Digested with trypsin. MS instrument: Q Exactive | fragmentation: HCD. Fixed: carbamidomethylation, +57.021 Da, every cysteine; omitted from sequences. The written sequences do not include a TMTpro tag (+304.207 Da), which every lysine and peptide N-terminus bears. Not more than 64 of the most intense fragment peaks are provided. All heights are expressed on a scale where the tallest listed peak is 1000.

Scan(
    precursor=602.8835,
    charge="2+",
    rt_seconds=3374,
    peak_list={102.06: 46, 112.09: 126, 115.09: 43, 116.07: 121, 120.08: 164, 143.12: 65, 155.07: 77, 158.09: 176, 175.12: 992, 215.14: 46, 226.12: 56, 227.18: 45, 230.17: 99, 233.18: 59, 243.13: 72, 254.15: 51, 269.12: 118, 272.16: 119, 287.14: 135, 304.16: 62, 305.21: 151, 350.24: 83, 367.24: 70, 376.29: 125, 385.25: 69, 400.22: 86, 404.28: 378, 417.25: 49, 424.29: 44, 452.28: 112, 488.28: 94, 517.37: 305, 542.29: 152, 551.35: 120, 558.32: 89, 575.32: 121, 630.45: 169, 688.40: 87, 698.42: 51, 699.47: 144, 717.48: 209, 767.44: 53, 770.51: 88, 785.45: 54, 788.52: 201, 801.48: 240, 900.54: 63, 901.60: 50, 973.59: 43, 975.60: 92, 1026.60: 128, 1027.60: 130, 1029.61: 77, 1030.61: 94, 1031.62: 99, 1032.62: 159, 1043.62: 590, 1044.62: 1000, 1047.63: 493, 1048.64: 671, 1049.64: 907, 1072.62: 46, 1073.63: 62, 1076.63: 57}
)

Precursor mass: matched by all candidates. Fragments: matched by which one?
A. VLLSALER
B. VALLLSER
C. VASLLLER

A fits best. b and y ions that find a matching peak: 13 for A, 5 for B and 7 for C.

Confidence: 0.99
Identified fragments: y1 (175.12); y2 (304.16); y3 (417.25); y4 (488.28); y5 (575.32); y6 (688.40); y7 (801.48); b1 (404.28); b2 (517.37); b3 (630.45); b4 (717.48); b5 (788.52); b6 (901.60); y1-NH3 (158.09); y2-NH3 (287.14); y3-NH3 (400.22); b4-H2O (699.47); b5-H2O (770.51); a1 (376.29); LSA-H2O internal (254.15); LSA internal (272.16); LLSA internal (385.25); immonium E (102.06); immonium R-NH3 (112.09); tag ion (305.21)